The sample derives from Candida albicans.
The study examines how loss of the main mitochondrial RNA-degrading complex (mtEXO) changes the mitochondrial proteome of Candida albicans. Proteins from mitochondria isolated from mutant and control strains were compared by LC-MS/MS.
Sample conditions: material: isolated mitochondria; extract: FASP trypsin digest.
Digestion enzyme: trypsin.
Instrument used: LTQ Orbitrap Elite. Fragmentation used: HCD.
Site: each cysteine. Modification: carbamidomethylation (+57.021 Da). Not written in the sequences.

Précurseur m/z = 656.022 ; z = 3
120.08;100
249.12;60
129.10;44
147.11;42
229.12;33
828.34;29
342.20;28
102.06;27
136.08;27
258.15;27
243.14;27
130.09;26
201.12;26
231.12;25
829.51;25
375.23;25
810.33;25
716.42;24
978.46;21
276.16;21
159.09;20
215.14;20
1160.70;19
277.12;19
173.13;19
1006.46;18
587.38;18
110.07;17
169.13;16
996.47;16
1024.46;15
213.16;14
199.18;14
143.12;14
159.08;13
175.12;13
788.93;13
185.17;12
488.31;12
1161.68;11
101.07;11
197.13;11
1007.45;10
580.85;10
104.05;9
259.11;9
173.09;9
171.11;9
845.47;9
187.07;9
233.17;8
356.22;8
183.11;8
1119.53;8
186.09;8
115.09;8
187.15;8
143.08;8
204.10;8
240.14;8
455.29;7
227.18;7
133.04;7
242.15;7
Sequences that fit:
1. EFLDATEPVLLEVIVEK and a sodium ion in place of a proton (+21.982 Da), position not fixed by the fragments: 90%
From protein: Acetolactate synthase (ILV2, A0A1D8PJF9) | Organism: Candida albicans | Measured neutral mass: 1965.044 Da
Fragment matches: 147.11 -> y1 +K; 276.16 -> y2 +E; 375.23 -> y3 +V; 488.31 -> y4 +I; 587.38 -> y5 +V; 716.42 -> y6 +E; 829.51 -> y7 +L; 788.93 -> y14^2; 845.47 -> y15^2 +L; 277.12 -> b2 +EF; 828.34 -> b7; 1024.46 -> b9 +PV; 129.10 -> y1-H2O; 130.09 -> y1-NH3; 258.15 -> y2-H2O; 259.11 -> b2-H2O; 810.33 -> b7-H2O; 1006.46 -> b9-H2O; 1119.53 -> b10-H2O; 102.06 -> a1; 249.12 -> a2; 996.47 -> a9; 159.08 -> internal-DA-CO; 169.13 -> internal-PV-CO; 173.09 -> internal-AT; 185.17 -> internal-VL-CO; 187.07 -> internal-DA; 197.13 -> internal-PV; 199.18 -> internal-LL-CO; 201.12 -> internal-LD-CO; 213.16 -> internal-VL; 215.14 -> internal-LE-CO; 227.18 -> internal-LL; 229.12 -> internal-LD; 243.14 -> internal-LE; 342.20 -> internal-LEV; 356.22 -> internal-LLE; 455.29 -> internal-VLLE; 120.08 -> imm(F)